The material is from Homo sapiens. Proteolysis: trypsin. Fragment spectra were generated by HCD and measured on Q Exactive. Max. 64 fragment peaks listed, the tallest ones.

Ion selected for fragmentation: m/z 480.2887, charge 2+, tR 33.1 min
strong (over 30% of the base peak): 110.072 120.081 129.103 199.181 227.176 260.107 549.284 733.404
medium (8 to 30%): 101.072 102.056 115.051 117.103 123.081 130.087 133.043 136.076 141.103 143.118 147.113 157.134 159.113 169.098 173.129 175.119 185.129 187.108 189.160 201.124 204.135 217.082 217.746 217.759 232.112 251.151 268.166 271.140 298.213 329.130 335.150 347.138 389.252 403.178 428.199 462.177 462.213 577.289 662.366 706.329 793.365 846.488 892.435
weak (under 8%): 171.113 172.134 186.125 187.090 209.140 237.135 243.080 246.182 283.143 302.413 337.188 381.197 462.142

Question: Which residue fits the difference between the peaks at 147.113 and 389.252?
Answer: Observed 242.139, residue mass 242.138, matched to lysine (K) with a diglycine remnant of ubiquitin.

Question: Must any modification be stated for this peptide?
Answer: Yes, specifically carbamidomethylation on C5 and a diglycine remnant of ubiquitin on K6.

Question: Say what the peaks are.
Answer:
ion	m/z
y1 +K	147.113
y2 +K[+114.0429]	389.252
y3 +C[+57.0215]	549.284
y4 +L	662.366
y5 +A	733.404
y6 +L	846.488
b2 +LL	227.176
b3 +A	298.213
y1-H2O	129.103
y1-NH3	130.087
a2	199.181
imm(C(cam))	133.043

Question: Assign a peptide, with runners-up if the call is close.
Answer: LLALC[+57.0215]K[+114.0429]K, firm

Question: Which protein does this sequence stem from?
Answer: Tubulin-specific chaperone D (TBCD, Q9BTW9), residues 1071 to 1077.